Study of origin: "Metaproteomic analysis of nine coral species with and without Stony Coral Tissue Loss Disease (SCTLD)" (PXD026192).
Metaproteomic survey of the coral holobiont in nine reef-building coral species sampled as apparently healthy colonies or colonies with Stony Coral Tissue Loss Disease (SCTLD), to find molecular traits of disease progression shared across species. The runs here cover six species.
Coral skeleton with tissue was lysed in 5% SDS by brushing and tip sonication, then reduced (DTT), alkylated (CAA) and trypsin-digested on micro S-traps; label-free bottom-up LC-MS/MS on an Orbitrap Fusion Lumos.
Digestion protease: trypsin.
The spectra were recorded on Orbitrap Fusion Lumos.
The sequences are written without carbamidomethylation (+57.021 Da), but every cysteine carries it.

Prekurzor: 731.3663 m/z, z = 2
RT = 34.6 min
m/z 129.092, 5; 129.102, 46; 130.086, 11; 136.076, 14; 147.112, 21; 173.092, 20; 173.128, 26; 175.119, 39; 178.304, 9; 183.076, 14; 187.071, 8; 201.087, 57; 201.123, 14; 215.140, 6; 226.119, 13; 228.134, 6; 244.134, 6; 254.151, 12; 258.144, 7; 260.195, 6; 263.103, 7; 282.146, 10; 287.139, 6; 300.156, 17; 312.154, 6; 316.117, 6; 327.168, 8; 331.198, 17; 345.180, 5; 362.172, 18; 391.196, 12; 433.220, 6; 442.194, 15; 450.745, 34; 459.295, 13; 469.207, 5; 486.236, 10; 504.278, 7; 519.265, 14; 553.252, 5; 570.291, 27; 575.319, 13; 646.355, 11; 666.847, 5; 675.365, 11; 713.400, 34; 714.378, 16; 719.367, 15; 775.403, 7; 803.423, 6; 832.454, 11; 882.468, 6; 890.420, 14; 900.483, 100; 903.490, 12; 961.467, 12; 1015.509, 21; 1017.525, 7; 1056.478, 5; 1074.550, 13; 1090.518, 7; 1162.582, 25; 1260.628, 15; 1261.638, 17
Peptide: EAVFDPQTDKPSK
Match confidence: confident
Modifications: none
Calculated monoisotopic mass: 1460.7147 Da
Precursor error: +2.3 ppm
Matched intensity: 56%
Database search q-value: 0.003
Observed mass: 1460.718 Da
Peptide ends: one end was not made by the enzyme
Order taken from the database: T8-D9, P11-S12
Peak annotations:
147.11,y1 +K
331.20,y3 +PS
459.30,y4 +K
675.37,y6 +TD
803.42,y7 +Q
900.48,y8 +P
450.75,y8^2+
1015.51,y9 +D
1162.58,y10 +F
1261.64,y11 +V
666.85,y12^2+ +A
201.09,b2 +EA
300.16,b3 +V
129.10,y1-H2O
130.09,y1-NH3
882.47,y8-H2O
183.08,b2-H2O
282.15,b3-H2O
173.09,a2
226.12,internal PQ
263.10,internal FD
327.17,internal PQT
345.18,internal TDK
362.17,internal VFD
442.19,internal DPQT
570.29,internal PQTDK